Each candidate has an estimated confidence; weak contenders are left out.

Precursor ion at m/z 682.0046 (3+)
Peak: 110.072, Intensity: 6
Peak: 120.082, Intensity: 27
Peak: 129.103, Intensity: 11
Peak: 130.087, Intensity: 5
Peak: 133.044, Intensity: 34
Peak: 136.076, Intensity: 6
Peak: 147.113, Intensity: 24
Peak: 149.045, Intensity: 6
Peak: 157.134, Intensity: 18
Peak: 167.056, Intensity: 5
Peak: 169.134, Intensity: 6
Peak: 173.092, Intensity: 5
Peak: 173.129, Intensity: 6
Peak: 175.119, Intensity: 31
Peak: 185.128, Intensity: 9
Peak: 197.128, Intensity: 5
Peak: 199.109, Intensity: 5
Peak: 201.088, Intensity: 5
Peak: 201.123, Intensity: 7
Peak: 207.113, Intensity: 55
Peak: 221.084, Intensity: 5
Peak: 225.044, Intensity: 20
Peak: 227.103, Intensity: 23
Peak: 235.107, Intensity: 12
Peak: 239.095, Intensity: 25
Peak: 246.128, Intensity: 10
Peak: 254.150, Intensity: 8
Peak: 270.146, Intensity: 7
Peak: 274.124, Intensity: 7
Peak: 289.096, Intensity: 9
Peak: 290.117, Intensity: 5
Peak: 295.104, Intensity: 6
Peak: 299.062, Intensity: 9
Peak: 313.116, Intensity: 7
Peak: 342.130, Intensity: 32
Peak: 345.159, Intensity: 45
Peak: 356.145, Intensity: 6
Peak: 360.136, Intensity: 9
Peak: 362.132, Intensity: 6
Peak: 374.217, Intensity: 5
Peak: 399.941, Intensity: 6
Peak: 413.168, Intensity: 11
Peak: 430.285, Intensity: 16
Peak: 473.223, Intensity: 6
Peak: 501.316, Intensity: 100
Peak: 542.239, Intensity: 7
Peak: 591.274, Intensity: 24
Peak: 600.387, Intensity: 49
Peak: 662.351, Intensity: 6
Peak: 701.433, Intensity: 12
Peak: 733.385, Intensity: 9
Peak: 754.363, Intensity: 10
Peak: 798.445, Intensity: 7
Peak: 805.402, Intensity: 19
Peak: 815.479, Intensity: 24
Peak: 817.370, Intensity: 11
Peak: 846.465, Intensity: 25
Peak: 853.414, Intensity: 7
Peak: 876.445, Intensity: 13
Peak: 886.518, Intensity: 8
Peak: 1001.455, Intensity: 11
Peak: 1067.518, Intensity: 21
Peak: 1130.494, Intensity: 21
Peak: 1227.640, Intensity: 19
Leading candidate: ALC[Carbamidomethyl]LC[Carbamidomethyl]QAPEDANTVAAALR, probability 99%
PTMs: carbamidomethylation on C3 and carbamidomethylation on C5
Molecular formula: C84H142N26O29S2
Calculated mass: 2042.9877 Da
Precursor error: +2.1 ppm
Intensity explained: 45%
From protein: Bifunctional peptidase and arginyl-hydroxylase JMJD5 (KDM8, Q8N371)
Residues: 103-121
Protein's organism: Homo sapiens
Stretches of unproven order: A1-L2, L4-A7, P8-D10, A16-L18
Peak assignments: {"y1": 175.119, "y4": 430.285, "y5": 501.316, "y6": 600.387, "y7": 701.433, "y8": 815.479, "y9": 886.518, "y12": 1227.640, "b2": 185.128, "b3": 345.159, "b7": 817.370, "y8-NH3": 798.445, "a2": 157.134, "int(PED)": 342.130, "int(C[Carbamidomethyl]QA)": 360.136, "int(APED)": 413.168, "imm C(cam)": 133.044}

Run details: This one is from Homo sapiens. The sample: strain: HEK293T; material: cells; method: Q Exactive, data-dependent MS/MS. The protease here was trypsin. Fragment ions were generated by HCD.